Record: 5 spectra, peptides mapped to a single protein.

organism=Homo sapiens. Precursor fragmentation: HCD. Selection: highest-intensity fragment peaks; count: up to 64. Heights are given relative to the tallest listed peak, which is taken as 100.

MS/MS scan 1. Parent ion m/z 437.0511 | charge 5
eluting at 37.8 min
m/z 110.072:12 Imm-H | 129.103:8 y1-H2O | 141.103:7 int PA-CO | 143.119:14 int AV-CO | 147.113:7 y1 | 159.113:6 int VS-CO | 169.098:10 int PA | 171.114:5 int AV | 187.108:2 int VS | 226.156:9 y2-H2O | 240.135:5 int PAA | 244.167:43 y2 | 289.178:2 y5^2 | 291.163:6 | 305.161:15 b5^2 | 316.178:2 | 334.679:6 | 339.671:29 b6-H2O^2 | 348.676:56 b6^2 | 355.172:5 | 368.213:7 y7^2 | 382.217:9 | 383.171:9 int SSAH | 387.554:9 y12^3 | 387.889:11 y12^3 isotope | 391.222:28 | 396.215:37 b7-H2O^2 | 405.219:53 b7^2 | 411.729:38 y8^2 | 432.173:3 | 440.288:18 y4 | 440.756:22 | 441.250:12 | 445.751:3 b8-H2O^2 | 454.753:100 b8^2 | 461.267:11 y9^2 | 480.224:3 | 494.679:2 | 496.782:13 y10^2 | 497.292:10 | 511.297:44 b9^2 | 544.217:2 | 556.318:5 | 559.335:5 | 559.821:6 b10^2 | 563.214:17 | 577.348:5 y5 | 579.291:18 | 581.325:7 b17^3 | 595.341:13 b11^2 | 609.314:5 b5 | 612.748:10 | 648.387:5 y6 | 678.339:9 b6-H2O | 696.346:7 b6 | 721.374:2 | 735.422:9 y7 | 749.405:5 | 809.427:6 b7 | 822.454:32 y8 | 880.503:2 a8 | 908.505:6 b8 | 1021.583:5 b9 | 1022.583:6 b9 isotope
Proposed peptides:
* RDISHSIVLPAAVSSAHPVPK (0.99)

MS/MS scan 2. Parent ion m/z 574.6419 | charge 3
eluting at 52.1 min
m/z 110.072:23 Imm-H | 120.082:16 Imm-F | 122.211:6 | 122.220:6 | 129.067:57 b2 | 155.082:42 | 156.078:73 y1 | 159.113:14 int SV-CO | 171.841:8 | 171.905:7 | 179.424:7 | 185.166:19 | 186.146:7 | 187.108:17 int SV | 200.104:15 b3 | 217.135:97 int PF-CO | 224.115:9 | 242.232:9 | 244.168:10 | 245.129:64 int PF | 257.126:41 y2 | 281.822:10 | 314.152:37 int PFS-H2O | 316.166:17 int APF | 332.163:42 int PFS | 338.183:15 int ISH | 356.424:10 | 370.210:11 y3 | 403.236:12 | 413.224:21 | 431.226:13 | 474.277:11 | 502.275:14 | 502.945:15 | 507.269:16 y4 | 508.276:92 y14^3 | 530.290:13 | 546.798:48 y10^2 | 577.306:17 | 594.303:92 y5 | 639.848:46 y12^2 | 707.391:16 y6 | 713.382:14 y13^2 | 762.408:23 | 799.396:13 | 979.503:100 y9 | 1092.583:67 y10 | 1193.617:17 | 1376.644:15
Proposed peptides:
* AGAPFSVIGNTISHITH (0.99)

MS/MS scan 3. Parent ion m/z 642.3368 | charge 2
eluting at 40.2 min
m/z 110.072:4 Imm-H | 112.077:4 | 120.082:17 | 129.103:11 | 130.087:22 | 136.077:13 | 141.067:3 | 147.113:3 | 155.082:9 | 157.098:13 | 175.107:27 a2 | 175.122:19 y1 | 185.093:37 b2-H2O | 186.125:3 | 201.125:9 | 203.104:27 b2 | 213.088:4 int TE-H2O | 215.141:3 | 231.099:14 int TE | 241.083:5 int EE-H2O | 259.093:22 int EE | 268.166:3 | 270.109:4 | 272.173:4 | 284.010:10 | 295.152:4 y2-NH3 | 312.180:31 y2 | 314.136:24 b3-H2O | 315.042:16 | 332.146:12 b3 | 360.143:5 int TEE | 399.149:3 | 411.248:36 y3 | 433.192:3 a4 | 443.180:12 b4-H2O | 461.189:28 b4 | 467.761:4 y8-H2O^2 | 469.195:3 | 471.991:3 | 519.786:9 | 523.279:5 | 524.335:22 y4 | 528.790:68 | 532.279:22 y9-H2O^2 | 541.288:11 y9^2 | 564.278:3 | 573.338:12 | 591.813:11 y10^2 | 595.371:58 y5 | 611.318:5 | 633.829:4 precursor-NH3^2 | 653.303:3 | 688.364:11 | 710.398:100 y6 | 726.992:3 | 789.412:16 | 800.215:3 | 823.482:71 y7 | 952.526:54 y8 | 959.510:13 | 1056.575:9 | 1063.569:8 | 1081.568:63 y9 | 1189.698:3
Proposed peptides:
* TTEEIDALVHR (0.99)

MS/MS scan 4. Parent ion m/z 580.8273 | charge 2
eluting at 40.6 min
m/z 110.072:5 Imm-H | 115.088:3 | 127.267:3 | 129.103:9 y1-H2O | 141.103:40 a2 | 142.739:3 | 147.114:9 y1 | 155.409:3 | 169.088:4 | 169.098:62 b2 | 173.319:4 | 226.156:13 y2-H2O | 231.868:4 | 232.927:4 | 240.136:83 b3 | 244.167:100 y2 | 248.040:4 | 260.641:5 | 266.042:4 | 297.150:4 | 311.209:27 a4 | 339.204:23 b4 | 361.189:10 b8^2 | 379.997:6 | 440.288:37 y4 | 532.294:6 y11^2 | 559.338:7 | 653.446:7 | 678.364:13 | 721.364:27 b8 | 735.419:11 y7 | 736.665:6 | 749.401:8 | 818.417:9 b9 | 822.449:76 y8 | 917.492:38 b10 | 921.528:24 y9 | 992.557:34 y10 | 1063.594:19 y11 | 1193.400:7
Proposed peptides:
* PAAVSSAHPVPK (0.99)

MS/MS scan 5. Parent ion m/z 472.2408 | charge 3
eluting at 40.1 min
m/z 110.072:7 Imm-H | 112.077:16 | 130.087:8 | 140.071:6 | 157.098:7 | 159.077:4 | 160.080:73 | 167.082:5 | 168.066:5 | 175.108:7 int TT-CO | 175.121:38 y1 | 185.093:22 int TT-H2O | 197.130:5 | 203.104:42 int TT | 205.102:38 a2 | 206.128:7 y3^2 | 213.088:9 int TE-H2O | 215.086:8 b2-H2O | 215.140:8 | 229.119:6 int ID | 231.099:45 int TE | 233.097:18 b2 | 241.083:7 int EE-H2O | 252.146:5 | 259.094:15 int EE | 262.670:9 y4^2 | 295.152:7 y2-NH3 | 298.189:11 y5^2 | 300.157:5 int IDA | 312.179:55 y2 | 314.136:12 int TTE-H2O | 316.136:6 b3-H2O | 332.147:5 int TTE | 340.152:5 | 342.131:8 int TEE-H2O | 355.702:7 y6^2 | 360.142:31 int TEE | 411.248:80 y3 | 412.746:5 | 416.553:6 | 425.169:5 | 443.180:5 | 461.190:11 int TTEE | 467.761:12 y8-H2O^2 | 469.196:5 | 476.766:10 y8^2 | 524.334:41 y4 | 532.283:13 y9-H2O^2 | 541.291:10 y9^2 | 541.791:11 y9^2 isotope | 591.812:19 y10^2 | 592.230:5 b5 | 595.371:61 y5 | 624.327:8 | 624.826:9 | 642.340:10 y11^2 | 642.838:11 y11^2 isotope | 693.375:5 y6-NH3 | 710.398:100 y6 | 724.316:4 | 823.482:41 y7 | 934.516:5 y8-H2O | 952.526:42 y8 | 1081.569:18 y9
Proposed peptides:
* MTTEEIDALVHR (0.99)

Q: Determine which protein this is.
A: Methionine aminopeptidase 1D, mitochondrial (METAP1D, Q6UB28).

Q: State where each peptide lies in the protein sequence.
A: RDISHSIVLPAAVSSAHPVPK (46-66), PAAVSSAHPVPK (55-66), MTTEEIDALVHR (119-130), TTEEIDALVHR (120-130), AGAPFSVIGNTISHITH (223-239).

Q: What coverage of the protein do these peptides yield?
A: The peptides cover 50 of the 335 residues, i.e. 15%.